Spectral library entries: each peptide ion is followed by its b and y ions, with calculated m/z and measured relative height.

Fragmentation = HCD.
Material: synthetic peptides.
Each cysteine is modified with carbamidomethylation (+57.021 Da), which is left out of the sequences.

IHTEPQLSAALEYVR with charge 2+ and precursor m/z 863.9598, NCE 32
175.119=547 y1
251.150=6303 b2
274.187=116 y2
352.198=1819 b3
437.251=451 y3
481.241=1044 b4
566.293=191 y4
623.843=456 y11 2+
679.377=198 y5
706.352=205 b6
750.414=360 y6
807.418=1935 y14 2+
819.436=93 b7
821.452=466 y7
908.484=1291 y8
1021.568=748 y9
1149.626=409 y10
1246.679=9999 y11
1290.669=78 b12
1375.722=2241 y12
1476.769=5922 y13

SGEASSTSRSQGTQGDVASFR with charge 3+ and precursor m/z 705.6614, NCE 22
145.061=1035 b2
274.103=3257 b3
345.140=3491 b4
432.173=1383 b5
440.220=975 y8 2+
480.257=1315 y4
539.742=780 b11 2+
579.325=789 y5
618.776=949 b13 2+
682.805=2425 b14 2+
704.850=1011 y13 2+
748.366=3711 y14 2+
751.373=3349 y7
768.830=1511 b16 2+
798.890=4733 y15 2+
818.364=887 b17 2+
842.406=7470 y16 2+
879.432=1422 y8
885.922=9999 y17 2+
921.440=6855 y18 2+
1037.501=1175 y10

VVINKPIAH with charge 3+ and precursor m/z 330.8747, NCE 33
156.077=9999 y1
199.144=809 b2
219.129=161 y4 2+
227.114=6235 y2
340.198=1582 y3
396.740=284 y7 2+
437.251=7309 y4
565.346=1329 y5
679.389=1460 y6
792.473=189 y7